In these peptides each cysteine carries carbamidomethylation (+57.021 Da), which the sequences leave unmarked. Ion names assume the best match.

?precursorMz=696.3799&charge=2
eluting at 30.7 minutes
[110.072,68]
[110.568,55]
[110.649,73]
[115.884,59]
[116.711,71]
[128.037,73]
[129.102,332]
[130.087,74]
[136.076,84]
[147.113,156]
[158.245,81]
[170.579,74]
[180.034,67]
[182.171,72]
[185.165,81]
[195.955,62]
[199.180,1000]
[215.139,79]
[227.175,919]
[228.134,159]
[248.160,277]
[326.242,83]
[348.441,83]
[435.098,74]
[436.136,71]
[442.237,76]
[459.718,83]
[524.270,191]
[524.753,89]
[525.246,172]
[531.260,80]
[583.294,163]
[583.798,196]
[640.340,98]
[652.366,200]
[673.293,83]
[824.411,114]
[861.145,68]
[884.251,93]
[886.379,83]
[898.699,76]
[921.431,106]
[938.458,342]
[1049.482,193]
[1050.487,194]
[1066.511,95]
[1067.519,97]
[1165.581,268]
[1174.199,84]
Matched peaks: 147.11 (y1 +K) | 248.16 (y2 +T) | 524.27 (y4 +FE) | 652.37 (y5 +K) | 824.41 (y7 +GD) | 938.46 (y8 +N) | 1066.51 (y9 +Q) | 1165.58 (y10 +V) | 583.29 (y10++) | 227.18 (b2 +II) | 326.24 (b3 +V) | 129.10 (y1-H2O) | 130.09 (y1-NH3) | 921.43 (y8-NH3) | 1049.48 (y9-NH3) | 524.75 (y9-H2O++) | 525.25 (y9-NH3++) | 199.18 (a2) | 228.13 (int VQ) | 583.80 (y10++ M+1) | 1050.49 (y9-NH3 M+1) | 1067.52 (y9 M+1)
Top hit: IIVQNGDKFETK
Conf.: confident, 99%
Competing matches: none
Modified residues: none | Theoretical neutral mass: 1390.7456 Da | Explained intensity: 73% | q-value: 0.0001 | From protein: Cellular retinoic acid-binding protein 1 (RBP2, A0A185NW17) | Location: 42-53 | Precursor neutral mass: 1390.745 Da | Residues whose order the peaks leave open: G6-D7, F9-E10

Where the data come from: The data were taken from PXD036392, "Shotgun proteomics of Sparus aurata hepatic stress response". The origin of the sample is Sparus aurata. The proteins underwent trypsin digestion. The peptides were measured on Q Exactive.